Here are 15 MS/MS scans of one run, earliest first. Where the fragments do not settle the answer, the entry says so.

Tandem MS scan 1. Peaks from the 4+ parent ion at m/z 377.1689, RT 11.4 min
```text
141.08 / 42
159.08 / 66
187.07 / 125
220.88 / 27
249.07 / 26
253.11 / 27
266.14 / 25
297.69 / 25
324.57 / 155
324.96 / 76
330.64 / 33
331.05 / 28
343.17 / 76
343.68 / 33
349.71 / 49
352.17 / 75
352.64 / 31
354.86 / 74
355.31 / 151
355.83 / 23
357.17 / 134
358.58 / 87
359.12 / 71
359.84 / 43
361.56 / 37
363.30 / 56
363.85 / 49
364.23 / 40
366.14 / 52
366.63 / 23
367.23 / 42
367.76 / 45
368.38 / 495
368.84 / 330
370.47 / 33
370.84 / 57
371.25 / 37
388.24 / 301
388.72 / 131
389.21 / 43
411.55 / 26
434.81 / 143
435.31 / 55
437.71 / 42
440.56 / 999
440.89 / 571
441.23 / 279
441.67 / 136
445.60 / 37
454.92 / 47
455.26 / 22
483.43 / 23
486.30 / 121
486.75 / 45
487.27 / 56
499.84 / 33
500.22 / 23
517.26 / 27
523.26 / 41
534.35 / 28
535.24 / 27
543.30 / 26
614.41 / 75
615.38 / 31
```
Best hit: unassigned
Observed mass: 1504.646 Da

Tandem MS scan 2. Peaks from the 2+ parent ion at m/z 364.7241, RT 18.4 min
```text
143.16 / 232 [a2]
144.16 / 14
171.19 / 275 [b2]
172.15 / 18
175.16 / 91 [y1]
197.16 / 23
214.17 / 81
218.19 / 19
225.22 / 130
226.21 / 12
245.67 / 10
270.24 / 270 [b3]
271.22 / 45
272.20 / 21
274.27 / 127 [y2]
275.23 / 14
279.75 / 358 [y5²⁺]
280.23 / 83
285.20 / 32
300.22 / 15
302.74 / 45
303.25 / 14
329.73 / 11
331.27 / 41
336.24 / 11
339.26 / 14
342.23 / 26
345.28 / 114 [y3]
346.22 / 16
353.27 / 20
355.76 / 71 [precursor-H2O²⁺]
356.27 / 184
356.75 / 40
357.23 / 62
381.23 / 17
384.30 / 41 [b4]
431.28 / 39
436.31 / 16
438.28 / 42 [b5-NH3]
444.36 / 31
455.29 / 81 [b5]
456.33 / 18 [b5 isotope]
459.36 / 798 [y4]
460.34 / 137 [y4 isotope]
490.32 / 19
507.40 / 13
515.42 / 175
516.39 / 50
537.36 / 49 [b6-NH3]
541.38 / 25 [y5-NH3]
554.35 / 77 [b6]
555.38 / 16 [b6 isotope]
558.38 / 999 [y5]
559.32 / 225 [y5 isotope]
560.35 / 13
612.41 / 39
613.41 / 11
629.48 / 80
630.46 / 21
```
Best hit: GLVNAVR, probability 0.95
Theoretical neutral mass: 727.4341 Da
Bonds covered: 5 of 6
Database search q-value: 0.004
Protein's organism: Bifidobacterium longum
Observed mass: 727.434 Da

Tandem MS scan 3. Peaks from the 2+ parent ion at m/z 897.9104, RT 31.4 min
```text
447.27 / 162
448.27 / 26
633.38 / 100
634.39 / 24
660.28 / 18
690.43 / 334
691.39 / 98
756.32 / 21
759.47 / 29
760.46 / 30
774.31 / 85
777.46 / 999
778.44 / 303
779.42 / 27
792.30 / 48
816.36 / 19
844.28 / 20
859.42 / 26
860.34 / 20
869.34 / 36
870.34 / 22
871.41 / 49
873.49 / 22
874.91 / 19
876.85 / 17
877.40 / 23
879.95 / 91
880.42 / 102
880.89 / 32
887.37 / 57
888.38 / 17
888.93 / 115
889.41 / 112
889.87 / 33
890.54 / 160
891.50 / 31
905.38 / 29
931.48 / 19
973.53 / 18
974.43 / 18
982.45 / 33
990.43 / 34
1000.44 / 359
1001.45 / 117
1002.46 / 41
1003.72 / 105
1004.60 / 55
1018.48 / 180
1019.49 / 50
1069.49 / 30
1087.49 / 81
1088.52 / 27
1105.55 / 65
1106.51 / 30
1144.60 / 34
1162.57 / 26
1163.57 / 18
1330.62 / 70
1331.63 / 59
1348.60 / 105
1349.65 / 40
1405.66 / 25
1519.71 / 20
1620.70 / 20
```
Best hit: not identified
Observed mass: 1793.806 Da

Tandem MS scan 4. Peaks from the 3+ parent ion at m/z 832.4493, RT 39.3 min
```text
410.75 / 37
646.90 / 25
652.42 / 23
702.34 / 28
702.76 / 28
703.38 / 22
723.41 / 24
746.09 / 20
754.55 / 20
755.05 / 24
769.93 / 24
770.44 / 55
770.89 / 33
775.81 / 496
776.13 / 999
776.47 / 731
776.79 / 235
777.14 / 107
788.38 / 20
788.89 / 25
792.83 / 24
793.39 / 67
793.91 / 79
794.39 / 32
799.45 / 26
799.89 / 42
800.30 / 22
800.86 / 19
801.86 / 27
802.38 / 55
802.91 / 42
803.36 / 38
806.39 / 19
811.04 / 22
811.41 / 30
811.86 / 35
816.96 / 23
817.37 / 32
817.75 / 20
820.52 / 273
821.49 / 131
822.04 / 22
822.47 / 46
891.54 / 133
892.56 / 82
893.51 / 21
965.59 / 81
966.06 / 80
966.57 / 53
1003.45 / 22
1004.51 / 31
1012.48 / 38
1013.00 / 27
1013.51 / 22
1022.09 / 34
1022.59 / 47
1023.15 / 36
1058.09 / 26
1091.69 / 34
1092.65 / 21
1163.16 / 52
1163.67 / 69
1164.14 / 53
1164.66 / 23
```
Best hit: none found
Observed mass: 2494.326 Da

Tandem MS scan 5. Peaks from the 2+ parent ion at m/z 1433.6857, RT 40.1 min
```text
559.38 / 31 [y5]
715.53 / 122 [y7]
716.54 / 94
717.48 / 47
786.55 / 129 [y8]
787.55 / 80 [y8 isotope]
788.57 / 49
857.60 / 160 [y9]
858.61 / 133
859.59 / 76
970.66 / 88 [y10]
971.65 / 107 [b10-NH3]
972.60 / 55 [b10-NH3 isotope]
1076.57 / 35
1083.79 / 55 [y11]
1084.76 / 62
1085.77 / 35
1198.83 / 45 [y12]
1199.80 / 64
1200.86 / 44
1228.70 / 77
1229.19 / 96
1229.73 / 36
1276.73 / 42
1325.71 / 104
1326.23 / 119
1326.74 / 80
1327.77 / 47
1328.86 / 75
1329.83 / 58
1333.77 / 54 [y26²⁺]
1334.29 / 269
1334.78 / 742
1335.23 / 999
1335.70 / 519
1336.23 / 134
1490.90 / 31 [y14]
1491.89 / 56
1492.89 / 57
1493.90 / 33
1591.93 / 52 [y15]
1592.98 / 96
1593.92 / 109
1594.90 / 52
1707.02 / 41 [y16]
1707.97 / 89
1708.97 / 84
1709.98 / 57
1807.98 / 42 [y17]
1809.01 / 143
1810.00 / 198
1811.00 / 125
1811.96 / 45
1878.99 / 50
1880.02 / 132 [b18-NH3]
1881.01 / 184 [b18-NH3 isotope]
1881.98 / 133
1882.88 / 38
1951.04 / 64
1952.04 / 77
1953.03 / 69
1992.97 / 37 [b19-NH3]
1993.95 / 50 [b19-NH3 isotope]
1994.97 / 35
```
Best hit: SLPDGEGFNAATDTYEDLLAAGVTDPVK, probability 0.90
Theoretical neutral mass: 2865.3556 Da
Bonds covered: 12 of 27
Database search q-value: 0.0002
Protein's organism: Bifidobacterium longum
Observed mass: 2865.357 Da

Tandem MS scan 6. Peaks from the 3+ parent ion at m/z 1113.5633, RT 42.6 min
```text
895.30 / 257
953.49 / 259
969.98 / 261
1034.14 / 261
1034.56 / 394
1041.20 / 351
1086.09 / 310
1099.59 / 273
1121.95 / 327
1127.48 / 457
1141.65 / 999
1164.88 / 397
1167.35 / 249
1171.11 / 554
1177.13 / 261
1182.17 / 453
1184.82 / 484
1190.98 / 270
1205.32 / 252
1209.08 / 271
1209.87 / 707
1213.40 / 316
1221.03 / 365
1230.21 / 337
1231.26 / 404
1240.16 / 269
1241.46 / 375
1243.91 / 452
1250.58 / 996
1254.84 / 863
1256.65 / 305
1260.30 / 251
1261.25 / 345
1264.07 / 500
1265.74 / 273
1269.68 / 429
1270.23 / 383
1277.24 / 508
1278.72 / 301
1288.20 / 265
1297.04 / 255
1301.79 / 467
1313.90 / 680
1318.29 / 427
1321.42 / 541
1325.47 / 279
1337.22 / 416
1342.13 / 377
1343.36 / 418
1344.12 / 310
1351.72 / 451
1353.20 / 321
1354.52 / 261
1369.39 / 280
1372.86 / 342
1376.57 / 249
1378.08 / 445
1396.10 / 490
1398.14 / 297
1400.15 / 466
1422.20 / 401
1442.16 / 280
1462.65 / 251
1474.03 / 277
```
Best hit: unassigned
Observed mass: 3337.668 Da

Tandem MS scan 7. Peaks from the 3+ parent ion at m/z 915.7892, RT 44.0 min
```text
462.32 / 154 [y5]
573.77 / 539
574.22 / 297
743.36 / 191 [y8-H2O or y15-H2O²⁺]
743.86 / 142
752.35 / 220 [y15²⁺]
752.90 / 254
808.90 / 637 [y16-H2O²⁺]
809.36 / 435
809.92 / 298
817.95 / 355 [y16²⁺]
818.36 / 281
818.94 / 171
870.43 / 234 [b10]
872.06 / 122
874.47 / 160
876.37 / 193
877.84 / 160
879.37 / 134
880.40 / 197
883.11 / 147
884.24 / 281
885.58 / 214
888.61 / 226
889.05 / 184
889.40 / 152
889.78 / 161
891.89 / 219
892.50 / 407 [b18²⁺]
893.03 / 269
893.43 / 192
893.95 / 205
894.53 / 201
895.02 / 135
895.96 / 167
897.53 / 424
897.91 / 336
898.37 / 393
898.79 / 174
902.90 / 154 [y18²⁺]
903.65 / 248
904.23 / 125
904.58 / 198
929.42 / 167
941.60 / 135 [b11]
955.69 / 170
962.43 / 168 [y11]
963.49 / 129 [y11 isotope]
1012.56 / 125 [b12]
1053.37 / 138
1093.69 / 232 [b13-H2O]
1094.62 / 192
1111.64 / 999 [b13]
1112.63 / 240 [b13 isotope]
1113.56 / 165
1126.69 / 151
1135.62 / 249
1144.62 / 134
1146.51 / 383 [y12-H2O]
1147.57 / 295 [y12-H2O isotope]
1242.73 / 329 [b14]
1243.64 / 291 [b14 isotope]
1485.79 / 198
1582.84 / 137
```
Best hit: GASGSVLNAIAAVMPELW[+15.9949]GGSADLGGSNK, probability 0.80; else GASGSVLNAIAAVM[+15.9949]PELWGGSADLGGSNK, probability 0.05
Protein's organism: Bifidobacterium longum
Observed mass: 2744.346 Da

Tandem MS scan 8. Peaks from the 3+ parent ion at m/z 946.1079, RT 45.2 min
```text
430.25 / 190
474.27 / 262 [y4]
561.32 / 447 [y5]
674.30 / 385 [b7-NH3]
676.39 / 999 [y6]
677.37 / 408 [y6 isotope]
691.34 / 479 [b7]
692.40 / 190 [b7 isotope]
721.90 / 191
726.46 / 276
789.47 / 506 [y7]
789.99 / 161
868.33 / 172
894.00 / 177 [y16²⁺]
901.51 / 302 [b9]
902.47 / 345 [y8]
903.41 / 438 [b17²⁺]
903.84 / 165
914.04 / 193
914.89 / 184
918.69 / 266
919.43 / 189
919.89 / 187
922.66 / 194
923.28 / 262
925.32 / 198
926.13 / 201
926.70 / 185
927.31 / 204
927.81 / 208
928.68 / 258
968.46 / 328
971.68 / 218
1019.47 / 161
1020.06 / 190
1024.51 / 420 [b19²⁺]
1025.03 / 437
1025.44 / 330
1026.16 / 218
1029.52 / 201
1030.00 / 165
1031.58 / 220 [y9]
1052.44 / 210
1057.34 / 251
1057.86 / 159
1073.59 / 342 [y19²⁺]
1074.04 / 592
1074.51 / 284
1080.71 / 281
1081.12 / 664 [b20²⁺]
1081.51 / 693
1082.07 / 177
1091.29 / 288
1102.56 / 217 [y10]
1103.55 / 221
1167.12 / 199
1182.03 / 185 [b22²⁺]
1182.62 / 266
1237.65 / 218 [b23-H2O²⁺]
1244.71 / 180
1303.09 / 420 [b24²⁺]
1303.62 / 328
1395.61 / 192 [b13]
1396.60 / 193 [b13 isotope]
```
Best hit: ATDAFNAPIC[+45.9877]ETDPEIAELLDSELGR, probability 0.90
Protein's organism: Bifidobacterium longum
Observed mass: 2835.302 Da

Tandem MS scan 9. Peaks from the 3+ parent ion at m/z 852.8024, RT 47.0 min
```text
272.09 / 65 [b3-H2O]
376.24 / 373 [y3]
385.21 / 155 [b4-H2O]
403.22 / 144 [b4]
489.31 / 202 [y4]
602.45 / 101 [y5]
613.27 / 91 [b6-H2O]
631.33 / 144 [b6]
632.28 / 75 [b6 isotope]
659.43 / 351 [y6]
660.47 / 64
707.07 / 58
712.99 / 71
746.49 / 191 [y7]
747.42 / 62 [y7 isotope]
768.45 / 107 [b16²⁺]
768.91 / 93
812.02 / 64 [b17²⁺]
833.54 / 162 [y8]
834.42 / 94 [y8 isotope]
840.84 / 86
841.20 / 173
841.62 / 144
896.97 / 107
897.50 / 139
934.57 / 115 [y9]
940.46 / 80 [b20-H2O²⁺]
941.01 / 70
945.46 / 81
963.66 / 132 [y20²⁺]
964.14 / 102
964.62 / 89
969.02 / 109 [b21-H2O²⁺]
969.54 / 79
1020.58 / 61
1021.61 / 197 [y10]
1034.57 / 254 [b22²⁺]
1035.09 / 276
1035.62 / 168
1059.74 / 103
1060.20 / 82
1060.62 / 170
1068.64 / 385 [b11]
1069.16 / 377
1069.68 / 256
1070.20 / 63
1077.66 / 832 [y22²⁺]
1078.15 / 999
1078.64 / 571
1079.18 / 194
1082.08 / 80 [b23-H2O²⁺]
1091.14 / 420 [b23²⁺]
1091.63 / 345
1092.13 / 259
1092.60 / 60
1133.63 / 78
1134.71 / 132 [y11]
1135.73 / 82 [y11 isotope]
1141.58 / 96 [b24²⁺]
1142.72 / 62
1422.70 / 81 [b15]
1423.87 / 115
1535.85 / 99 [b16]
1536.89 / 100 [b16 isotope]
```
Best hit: SDSLPMPLGGLGIAIISTSSGLLTQK, probability 0.99
Theoretical neutral mass: 2555.3880 Da
Bonds covered: 13 of 25
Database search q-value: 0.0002
Protein's organism: Bifidobacterium longum
Observed mass: 2555.385 Da

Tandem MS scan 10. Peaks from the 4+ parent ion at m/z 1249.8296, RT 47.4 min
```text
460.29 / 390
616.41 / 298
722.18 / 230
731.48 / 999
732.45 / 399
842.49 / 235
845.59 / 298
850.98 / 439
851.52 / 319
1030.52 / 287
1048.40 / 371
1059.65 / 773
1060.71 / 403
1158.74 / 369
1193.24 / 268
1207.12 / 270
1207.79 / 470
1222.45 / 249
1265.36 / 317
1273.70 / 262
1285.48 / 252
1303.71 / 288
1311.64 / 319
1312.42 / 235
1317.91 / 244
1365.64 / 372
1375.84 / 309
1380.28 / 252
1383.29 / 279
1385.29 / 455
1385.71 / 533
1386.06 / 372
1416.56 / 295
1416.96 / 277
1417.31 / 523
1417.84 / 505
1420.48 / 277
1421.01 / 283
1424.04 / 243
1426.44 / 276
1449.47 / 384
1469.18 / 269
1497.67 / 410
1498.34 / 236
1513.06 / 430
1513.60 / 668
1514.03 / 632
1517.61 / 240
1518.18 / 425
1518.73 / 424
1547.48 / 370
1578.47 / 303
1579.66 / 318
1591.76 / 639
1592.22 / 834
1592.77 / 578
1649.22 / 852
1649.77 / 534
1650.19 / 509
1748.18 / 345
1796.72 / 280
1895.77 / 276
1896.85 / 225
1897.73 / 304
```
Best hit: no peptide assigned
Observed mass: 4995.289 Da

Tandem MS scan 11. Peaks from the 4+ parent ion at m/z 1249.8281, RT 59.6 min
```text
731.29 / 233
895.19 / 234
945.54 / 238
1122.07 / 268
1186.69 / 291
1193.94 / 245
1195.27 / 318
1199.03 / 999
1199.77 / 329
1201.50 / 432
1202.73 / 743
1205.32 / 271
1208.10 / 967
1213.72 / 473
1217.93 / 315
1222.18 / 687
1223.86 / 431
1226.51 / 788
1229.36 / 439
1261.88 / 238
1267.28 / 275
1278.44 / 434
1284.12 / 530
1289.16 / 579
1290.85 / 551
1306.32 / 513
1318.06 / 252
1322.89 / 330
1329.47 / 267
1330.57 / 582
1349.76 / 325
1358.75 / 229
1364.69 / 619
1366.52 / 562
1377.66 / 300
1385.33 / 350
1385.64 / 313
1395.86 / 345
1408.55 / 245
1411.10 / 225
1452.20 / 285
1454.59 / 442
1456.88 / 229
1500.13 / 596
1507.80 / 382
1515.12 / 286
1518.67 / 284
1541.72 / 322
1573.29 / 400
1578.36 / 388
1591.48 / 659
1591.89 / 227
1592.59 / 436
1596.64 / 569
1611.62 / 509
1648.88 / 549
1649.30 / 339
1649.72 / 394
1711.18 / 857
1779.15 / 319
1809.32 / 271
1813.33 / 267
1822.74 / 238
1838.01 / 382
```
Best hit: no confident match
Observed mass: 4995.283 Da

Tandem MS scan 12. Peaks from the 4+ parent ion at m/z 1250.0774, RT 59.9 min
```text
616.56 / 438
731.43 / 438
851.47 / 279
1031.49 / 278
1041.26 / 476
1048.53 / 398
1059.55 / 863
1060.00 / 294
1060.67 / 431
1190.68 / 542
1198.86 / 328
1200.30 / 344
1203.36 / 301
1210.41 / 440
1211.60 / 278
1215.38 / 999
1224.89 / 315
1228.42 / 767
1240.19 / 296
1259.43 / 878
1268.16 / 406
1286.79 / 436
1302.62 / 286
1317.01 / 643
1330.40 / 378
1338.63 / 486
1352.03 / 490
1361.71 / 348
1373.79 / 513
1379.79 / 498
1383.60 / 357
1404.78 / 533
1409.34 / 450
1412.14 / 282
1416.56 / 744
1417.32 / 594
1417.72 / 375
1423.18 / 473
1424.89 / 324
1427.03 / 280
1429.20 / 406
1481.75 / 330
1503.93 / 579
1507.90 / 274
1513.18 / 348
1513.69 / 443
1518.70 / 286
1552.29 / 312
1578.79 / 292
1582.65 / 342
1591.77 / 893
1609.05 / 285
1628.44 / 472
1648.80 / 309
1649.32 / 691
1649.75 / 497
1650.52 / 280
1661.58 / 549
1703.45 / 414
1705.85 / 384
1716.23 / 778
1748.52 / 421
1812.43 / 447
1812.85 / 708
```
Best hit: no confident match
Observed mass: 4996.280 Da

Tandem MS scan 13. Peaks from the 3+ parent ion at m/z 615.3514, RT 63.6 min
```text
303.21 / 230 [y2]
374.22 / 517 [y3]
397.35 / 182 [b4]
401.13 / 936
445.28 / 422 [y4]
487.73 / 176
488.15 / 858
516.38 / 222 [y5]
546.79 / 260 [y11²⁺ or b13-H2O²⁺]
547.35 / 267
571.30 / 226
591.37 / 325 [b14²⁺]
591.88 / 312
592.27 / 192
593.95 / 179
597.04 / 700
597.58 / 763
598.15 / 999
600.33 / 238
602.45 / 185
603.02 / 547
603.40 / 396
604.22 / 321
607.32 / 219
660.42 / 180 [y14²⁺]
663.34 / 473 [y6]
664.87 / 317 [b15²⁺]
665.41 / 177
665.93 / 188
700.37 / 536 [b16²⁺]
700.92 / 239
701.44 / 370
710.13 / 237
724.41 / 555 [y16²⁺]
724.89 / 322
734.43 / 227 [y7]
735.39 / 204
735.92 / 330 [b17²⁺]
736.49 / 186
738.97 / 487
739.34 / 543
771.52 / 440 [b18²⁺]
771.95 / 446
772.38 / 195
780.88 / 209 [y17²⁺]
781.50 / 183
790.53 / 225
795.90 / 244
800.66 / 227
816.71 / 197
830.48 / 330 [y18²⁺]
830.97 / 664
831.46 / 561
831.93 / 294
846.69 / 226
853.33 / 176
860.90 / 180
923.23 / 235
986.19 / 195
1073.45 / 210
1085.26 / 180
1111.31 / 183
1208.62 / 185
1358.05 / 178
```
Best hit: LAVIGAGAVGSTLAFAAAQR, probability 0.99
Theoretical neutral mass: 1843.0316 Da
Bonds covered: 10 of 19
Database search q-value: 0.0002
Protein's organism: Bifidobacterium longum
Observed mass: 1843.032 Da

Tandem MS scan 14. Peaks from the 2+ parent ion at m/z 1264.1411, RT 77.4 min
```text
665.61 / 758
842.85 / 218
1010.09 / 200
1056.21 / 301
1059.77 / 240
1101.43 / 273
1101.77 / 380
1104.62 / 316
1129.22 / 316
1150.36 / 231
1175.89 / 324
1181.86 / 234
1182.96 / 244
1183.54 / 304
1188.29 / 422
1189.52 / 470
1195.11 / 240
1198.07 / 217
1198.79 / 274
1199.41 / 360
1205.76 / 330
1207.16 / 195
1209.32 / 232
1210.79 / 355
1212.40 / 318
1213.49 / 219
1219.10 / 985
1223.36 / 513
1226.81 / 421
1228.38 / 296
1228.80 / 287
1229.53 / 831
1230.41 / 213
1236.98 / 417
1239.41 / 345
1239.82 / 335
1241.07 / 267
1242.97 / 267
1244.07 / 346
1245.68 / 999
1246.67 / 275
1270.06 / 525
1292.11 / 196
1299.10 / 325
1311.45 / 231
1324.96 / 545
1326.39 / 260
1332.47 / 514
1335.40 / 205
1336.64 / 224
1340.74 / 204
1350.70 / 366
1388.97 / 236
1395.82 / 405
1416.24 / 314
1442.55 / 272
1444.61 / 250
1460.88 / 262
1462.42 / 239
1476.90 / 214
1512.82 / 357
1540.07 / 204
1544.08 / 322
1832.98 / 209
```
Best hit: unassigned
Observed mass: 2526.268 Da

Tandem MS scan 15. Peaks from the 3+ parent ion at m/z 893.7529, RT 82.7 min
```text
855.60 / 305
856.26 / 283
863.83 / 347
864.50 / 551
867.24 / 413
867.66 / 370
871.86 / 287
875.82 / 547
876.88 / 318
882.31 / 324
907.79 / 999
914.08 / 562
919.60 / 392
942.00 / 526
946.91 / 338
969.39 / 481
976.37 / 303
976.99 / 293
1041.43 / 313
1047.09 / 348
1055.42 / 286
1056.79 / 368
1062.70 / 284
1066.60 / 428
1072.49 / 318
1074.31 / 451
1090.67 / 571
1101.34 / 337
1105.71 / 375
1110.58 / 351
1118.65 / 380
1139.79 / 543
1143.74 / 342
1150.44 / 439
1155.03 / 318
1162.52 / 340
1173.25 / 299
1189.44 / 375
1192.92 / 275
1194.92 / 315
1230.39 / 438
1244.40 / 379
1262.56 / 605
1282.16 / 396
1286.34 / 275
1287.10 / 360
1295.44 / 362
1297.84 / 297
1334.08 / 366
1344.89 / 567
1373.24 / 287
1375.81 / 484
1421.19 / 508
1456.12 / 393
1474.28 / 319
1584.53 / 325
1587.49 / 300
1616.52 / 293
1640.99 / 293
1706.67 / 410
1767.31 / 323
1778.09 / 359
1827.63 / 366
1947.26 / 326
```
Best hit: none found
Observed mass: 2678.237 Da

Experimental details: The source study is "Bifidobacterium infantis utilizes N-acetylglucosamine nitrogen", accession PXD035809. Species listed for the study: Bifidobacterium longum subsp. infantis and Bifidobacterium longum subsp. infantis ATCC 15697 = JCM 1222 = DSM 20088. Sample conditions: strain: ATCC 15697 (UMA 272); material: cells; medium: modified MRS with L-cysteine 0.03% only; time: mid-exponential phase. The digestion used trypsin. Spectra were acquired on Orbitrap Fusion. Fragments were measured at unit resolution, so match them within 0.5 m/z.